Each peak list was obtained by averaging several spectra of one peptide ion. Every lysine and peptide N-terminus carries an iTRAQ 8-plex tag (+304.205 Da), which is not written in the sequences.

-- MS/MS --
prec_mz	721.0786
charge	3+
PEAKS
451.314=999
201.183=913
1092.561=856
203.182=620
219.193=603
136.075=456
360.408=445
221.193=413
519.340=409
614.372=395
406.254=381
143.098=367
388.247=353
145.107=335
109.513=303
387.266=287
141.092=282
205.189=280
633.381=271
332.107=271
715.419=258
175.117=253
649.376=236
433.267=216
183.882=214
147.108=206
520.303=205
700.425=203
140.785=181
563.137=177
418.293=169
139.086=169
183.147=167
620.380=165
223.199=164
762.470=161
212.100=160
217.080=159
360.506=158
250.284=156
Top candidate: TLEITDDILQTYK, probability 99%
Molecular formula: C83[13C]14H161N21[15N]2O31
Theoretical neutral mass: 2160.2139 Da
Bond coverage: 6 of 12
Source protein: Pyrophosphate--fructose 6-phosphate 1-phosphotransferase subunit alpha 1 (PFP-ALPHA1, Q9SYP2)
Order not shown by the fragments: E3-D7, I8-Q10
Fragment ions:
imm Y	136.08
int. TDD	332.11
b1+	406.25
y1+	451.31
b2+	519.34
y2+	614.37
a3+	620.38
y3+	715.42
b7+	1092.56

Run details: The sample comes from Arabidopsis thaliana. Note that fragmentation was by HCD.